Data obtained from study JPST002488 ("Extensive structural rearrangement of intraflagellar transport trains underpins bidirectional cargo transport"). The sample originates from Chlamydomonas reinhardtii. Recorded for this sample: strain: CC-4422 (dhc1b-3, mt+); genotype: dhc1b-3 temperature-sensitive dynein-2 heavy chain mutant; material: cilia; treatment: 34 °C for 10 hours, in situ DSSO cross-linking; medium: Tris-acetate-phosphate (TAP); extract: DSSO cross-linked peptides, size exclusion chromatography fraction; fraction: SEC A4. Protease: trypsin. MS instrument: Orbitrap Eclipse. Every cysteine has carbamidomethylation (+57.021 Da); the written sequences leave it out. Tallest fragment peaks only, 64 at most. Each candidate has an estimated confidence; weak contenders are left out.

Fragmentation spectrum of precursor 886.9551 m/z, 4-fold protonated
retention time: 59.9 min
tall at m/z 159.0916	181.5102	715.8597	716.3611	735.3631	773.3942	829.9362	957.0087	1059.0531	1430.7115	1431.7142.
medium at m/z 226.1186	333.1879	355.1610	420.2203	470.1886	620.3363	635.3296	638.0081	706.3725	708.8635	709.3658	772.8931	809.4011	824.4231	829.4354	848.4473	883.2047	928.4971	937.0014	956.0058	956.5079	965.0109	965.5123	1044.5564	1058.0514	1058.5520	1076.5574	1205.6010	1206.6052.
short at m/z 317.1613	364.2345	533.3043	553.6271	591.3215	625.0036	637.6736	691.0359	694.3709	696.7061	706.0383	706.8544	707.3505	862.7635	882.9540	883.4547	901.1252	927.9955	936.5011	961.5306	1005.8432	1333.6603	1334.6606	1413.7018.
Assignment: ILHCGLPHQAAAFQLLTGWPQEDLLDSLSGTR (prob. 99%)
Modified residues: only the fixed ones; Elemental formula: C158H246N44O47S; Theoretical neutral mass: 3543.7933 Da; Precursor error: -0.6 ppm; Bond coverage: 19 of 31; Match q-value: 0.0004; Organism: Chlamydomonas reinhardtii; Neutral mass: 3543.791 Da; Residues whose order the peaks leave open: I1-H3, C4-L6, P7-A12, L16-T17, G30-R32
Peak labels: [(159.0916, "W immonium"), (226.1186, "internal PQ"), (333.1879, "y(3)"), (355.1610, "internal PQE"), (364.2345, "b(3)"), (420.2203, "y(4)"), (470.1886, "internal PQED"), (533.3043, "y(5)"), (620.3363, "y(6)"), (635.3296, "b(12)++"), (694.3709, "b(6)"), (706.8544, "y(13)-H2O++"), (707.3505, "y(13)-NH3++"), (708.8635, "b(13)++"), (709.3658, "b(13)++ isotope"), (715.8597, "y(13)++"), (716.3611, "y(13)++ isotope"), (735.3631, "y(7)"), (772.8931, "b(14)++"), (773.3942, "b(14)++ isotope"), (829.4354, "b(15)++"), (848.4473, "y(8)"), (927.9955, "b(17)-NH3++"), (928.4971, "b(17)-NH3++ isotope"), (936.5011, "b(17)++"), (937.0014, "b(17)++ isotope"), (956.0058, "b(18)-H2O++"), (961.5306, "y(9)"), (965.0109, "b(18)++"), (1058.0514, "b(19)++"), (1058.5520, "y(10)-H2O"), (1076.5574, "y(10)"), (1205.6010, "y(11)"), (1206.6052, "y(11) isotope"), (1333.6603, "y(12)"), (1334.6606, "y(12) isotope"), (1430.7115, "y(13)"), (1431.7142, "y(13) isotope")]